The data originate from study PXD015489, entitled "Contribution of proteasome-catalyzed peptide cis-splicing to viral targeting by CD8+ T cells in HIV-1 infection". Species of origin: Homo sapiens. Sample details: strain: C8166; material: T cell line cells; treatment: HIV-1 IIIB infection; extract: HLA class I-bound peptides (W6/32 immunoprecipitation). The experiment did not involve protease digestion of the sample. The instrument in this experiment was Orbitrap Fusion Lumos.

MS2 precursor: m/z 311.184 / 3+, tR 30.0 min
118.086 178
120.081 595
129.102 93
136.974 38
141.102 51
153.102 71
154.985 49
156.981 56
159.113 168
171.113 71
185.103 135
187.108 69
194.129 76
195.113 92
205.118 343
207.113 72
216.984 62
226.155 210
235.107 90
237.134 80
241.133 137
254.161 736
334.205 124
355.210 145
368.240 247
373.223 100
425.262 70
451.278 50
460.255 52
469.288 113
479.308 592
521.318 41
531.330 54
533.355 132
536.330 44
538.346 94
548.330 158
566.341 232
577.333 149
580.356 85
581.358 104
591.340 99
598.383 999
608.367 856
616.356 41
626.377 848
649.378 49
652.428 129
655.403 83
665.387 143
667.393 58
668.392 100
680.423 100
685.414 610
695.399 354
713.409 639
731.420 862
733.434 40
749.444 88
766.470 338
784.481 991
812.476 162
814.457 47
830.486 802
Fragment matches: 118.086: y1, 205.118: y2, 577.333: y5, 733.434: y6, 830.486: y7, 355.210: b3, 580.356: b5, 814.457: b7, 187.108: y2-H2O, 812.476: y7-H2O, 171.113: a2, 120.081: imm(F)
Assignment: TPRPKFSV, very high, 99%
PTMs: none
Formula: C43H70N12O11
Explained intensity: 19%
Cleavages seen: 6 of 7
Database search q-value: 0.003
Taxon: Homo sapiens
Observed mass: 930.530 Da
Stretches of unproven order: P4-K5